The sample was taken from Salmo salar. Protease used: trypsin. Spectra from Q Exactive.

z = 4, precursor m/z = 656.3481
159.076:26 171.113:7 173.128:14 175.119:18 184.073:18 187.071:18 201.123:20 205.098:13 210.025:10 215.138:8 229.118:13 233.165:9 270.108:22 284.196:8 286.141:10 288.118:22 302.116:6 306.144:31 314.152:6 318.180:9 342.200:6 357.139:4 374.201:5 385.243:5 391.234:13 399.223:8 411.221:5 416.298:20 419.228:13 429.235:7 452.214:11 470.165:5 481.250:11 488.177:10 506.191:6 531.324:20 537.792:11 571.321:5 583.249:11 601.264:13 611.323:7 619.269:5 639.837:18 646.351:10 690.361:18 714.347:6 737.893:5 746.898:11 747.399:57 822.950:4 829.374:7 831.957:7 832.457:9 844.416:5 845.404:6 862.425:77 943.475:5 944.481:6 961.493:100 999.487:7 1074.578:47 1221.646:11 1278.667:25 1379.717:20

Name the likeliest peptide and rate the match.
DATMSILDIGLLTGFIVDTDDLKR (99%)

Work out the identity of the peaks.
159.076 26 a2
171.113 7 int(IG)
173.128 14 int(SI-CO)
175.119 18 y1
184.073 18 ?
187.071 18 b2
201.123 20 int(SI)
205.098 13 int(GF)
210.025 10 ?
215.138 8 int(LT)
229.118 13 int(LD)
233.165 9 ?
270.108 22 b3-H2O
284.196 8 int(IGL)
286.141 10 int(DIG)
288.118 22 b3
302.116 6 ?
306.144 31 int(TGF)
314.152 6 ?
318.180 9 int(GFI)
342.200 6 int(ILD)
357.139 4 ?
374.201 5 y6²⁺
385.243 5 int(GLLT)
391.234 13 ?
399.223 8 int(LDIG)
411.221 5 ?
416.298 20 y3
419.228 13 int(LTGF)
429.235 7 int(SILD)
452.214 11 ?
470.165 5 ?
481.250 11 y8²⁺
488.177 10 b5-H2O
506.191 6 b5
531.324 20 y4
537.792 11 y9²⁺
571.321 5 ?
583.249 11 ?
601.264 13 b6-H2O
611.323 7 y10²⁺
619.269 5 b6
639.837 18 y11²⁺
646.351 10 y5
690.361 18 y12²⁺
714.347 6 b7-H2O
737.893 5 y13-H2O²⁺
746.898 11 y13²⁺
747.399 57 y6
822.950 4 y15-H2O²⁺
829.374 7 b8-H2O
831.957 7 y15²⁺
832.457 9 y15²⁺+i
844.416 5 y7-H2O
845.404 6 y7-NH3
862.425 77 y7
943.475 5 y8-H2O
944.481 6 y8-H2O+i
961.493 100 y8
999.487 7 b10-H2O
1074.578 47 y9
1221.646 11 y10
1278.667 25 y11
1379.717 20 y12

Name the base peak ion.
The ion y8 accounts for m/z 961.493: the last 8 residues (VDTDDLKR), charge 1+.

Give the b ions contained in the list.
b2, b3, b5 and b6.